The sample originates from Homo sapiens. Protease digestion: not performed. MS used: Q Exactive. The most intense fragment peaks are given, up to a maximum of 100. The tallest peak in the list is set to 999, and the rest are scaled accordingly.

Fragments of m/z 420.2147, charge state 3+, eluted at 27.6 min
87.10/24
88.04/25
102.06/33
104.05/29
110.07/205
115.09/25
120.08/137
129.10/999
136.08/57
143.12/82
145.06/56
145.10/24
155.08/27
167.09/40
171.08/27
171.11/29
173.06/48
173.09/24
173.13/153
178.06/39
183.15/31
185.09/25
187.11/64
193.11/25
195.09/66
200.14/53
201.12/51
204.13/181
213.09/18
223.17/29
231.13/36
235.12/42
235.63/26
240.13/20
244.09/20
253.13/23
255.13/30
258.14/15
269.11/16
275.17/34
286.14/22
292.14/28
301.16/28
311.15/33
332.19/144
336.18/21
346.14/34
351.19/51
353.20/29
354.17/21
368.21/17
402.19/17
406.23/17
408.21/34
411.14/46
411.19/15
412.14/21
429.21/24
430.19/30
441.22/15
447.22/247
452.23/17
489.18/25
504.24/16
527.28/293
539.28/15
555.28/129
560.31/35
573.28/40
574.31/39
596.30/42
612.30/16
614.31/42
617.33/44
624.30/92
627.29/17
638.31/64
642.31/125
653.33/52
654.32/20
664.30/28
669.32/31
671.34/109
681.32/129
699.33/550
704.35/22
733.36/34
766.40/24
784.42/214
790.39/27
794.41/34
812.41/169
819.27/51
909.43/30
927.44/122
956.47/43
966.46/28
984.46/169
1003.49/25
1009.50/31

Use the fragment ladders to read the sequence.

Since the precursor at m/z 420.2147 has charge 3+, its neutral mass is 1257.622 Da.

Reading from the C-terminal end, the y series starts at water plus a proton (19.018):
y2 204.13: +185.11 = possibly G + K
y3 275.17: +71.04 = A
y4 332.19: +57.02 = G
y5 447.22: +115.03 = D
y6 560.31: +113.09 = L/I
y7 617.33: +57.02 = G
The gap from the last y ion to the whole peptide (MH+) is 641.30, which corresponds to a gap, not read here

b series, read from the N-terminus, beginning at a proton (1.007):
b2 195.09: +194.08 = possibly G + H
b3 351.19: +156.10 = R
b4 408.21: +57.02 = G
b5 555.28: +147.07 = F
b6 642.31: +87.03 = S
b7 699.33: +57.02 = G
b8 812.41: +113.08 = L/I
b9 927.44: +115.03 = D
b10 984.46: +57.02 = G
From the end of the b ladder to the whole peptide (MH+, less water): 256.16 = possibly K + Q

Partial sequence: <194.08>RGFSGLDGA<185.11>. L stands for leucine or isoleucine, which have the same mass.

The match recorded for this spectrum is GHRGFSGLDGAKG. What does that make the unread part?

194.08 = GH (calculated 194.080)
185.11 = KG (calculated 185.116)
The whole peptide comes to 1257.621 Da, against 1257.622 measured.

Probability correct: 99%
Ion assignments: 204.13 (y2), 275.17 (y3), 332.19 (y4), 447.22 (y5), 560.31 (y6), 617.33 (y7), 195.09 (b2), 351.19 (b3), 408.21 (b4), 555.28 (b5), 642.31 (b6), 699.33 (b7), 812.41 (b8), 927.44 (b9), 984.46 (b10), 187.11 (y2-NH3), 258.14 (y3-NH3), 429.21 (y5-H2O), 430.19 (y5-NH3), 624.30 (b6-H2O), 681.32 (b7-H2O), 794.41 (b8-H2O), 909.43 (b9-H2O), 966.46 (b10-H2O), 167.09 (a2), 527.28 (a5), 614.31 (a6), 671.34 (a7), 784.42 (a8), 956.47 (a10), 143.12 (internal GL-CO), 145.06 (internal SG), 171.11 (internal GL), 173.06 (internal DG), 200.14 (internal AK), 244.09 (internal DGA), 286.14 (internal GLD), 88.04 (D immonium), 110.07 (H immonium), 120.08 (F immonium)